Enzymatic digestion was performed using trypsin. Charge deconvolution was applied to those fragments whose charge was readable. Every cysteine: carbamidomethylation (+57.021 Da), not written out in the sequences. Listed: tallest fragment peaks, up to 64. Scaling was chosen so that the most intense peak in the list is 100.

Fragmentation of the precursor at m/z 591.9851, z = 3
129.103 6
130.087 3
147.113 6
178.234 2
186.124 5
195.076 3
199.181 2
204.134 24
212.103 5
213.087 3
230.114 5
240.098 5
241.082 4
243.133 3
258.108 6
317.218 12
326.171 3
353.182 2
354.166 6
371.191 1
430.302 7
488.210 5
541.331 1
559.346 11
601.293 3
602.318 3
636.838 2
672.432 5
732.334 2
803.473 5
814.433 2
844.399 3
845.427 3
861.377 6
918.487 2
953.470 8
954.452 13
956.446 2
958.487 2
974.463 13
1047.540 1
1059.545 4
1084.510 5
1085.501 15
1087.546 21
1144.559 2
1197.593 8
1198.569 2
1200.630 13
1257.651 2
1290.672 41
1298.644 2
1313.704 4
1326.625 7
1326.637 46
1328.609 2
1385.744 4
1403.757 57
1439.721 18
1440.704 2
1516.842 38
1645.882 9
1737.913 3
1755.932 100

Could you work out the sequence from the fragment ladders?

A neutral mass of 1772.933 Da follows from the precursor at m/z 591.9851 with charge 3+.

y-ion series, C-terminus onward, starting at 19.018 (water plus a proton):
y1 147.113: +128.095 = K
y2 204.134: +57.021 = G
y3 317.218: +113.084 = L/I
y4 430.302: +113.084 = L/I
y5 559.346: +129.044 = E
y6 672.432: +113.086 = L/I
y7 803.473: +131.041 = M
y9 1047.540: +244.067 = perhaps D + E (order unknown)
y11 1290.672: +243.132 = perhaps D + K, or R + S (order unknown)
y12 1403.757: +113.085 = L/I
y13 1516.842: +113.085 = L/I
y14 1645.882: +129.040 = E
Taking the last y ion from MH+ leaves 128.06 = Q

Start at 1.007 (a proton) and follow the b series from the N-terminus:
b2 258.108: +257.101 = perhaps A + W, or C(+57.02) + P, or E + Q (order unknown)
b3 371.191: +113.083 = L/I

Sequence with mass gaps: QELL[gap 243.132][gap 244.067]MLELLGK. Read L as L or I.

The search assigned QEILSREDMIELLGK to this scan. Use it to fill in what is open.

SR weighs 243.133, for the gap of 243.132.
ED weighs 244.070, for the gap of 244.067.
Total: 1772.934 Da calculated, 1772.933 Da from the precursor.

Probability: 0.99
Labelled peaks:
- 129.103: y1-H2O
- 130.087: y1-NH3
- 147.113: y1
- 186.124: y2-H2O
- 204.134: y2
- 230.114: a2
- 240.098: b2-H2O
- 241.082: b2-NH3
- 243.133: internal EI
- 258.108: b2
- 317.218: y3
- 353.182: b3-H2O
- 354.166: b3-NH3
- 371.191: b3
- 430.302: y4
- 488.210: internal SRED
- 541.331: y5-H2O
- 559.346: y5
- 602.318: y10^2
- 636.838: y11-H2O^2
- 672.432: y6
- 803.473: y7
- 953.470: b8-H2O
- 954.452: b8-NH3
- 1047.540: y9
- 1084.510: b9-H2O
- 1085.501: b9-NH3
- 1197.593: b10-H2O
- 1198.569: b10-NH3
- 1290.672: y11
- 1326.637: b11-H2O
- 1385.744: y12-H2O
- 1403.757: y12
- 1439.721: b12-H2O
- 1440.704: b12-NH3
- 1516.842: y13
- 1645.882: y14